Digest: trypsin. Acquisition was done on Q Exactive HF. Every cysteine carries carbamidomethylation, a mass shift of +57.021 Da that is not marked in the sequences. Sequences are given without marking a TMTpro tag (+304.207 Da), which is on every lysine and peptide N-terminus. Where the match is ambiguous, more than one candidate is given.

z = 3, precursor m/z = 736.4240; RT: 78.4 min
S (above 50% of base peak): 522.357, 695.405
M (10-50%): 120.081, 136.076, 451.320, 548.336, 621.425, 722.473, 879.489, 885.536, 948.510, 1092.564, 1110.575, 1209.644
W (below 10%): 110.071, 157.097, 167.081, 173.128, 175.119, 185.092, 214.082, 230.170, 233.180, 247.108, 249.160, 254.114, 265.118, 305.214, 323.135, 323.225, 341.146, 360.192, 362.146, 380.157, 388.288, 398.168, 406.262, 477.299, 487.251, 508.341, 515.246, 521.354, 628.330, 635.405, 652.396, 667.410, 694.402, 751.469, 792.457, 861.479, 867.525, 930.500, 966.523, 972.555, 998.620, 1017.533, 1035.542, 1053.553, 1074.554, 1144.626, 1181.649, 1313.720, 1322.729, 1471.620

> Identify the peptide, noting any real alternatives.
TAAFPSSSGVLYTVAK
Probability correct: 99%

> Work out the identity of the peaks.
120.081 is Imm-F, 136.076 is Imm-Y, 157.097 is internal GV, 167.081 is internal PS-18, 185.092 is internal PS, 247.108 is internal YT-18, 265.118 is internal YT, 305.214 is cleaved tag, 406.262 is b1, 451.320 is y1, 477.299 is b2, 515.246 is internal PSSSGV, 522.357 is y2, 548.336 is b3, 621.425 is y3, 667.410 is a4, 695.405 is b4, 722.473 is y4, 792.457 is b5, 861.479 is b6-18, 867.525 is y5-18, 879.489 is b6, 885.536 is y5, 948.510 is b7-18, 966.523 is b7, 998.620 is y6, 1035.542 is b8-18, 1053.553 is b8, 1092.564 is b9-18, 1110.575 is b9, 1181.649 is a10, 1209.644 is b10, 1322.729 is b11

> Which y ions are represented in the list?
y1, y2, y3, y4, y5 and y6.